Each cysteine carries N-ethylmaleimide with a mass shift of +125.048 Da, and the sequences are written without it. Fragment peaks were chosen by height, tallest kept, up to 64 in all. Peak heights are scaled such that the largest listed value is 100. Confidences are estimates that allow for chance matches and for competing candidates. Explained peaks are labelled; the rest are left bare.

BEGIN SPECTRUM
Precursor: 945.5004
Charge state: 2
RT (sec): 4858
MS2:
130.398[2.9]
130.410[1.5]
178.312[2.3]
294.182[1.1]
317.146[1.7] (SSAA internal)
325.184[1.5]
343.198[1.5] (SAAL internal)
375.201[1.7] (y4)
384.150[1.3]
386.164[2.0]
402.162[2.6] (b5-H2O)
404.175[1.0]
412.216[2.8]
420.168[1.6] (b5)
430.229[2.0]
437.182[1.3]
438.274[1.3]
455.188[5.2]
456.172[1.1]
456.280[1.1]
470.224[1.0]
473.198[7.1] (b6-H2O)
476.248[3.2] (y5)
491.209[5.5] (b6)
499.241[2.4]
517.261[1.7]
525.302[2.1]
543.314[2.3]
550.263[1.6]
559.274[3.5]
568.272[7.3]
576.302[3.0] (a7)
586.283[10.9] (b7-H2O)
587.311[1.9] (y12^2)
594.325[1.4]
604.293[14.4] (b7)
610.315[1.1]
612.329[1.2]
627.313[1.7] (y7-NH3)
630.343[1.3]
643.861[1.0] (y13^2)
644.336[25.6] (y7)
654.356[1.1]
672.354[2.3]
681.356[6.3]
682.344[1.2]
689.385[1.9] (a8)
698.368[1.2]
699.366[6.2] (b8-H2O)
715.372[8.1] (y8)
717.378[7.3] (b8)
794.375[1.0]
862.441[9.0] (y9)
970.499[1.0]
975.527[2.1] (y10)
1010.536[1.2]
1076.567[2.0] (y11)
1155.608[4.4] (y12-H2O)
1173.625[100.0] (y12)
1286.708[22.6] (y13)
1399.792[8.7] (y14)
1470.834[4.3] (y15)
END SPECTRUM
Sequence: SSSSAALLPTIFAPATGNGK, secure
Mods: none
Calculated mass: 1888.9894 Da
Precursor mass error: -1.7 ppm
Explained intensity: 79%
Bond coverage: 11 of 19
Protein match: BY PROTMAP: gi|472581348|gb|EMS19087.1| tRNA modification GTPase [Rhodosporidium toruloides NP11] gi|647395466|emb|CDR36899.1| RHTO0S02e08306g1_1 [Rhodosporidium toruloides] (FGENESH: predicted gene_8.229, A0A0K3CHT8)
Taxon: Rhodotorula toruloides
Measured neutral mass: 1888.986 Da
Order not fixed by the main ion series: S1-A5, P14-A15, G17-K20

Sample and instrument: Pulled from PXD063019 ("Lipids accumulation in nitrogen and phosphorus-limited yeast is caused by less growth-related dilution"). The study's record names Yarrowia lipolytica and Rhodotorula toruloides. Protein cleavage by trypsin. Fragmented using HCD.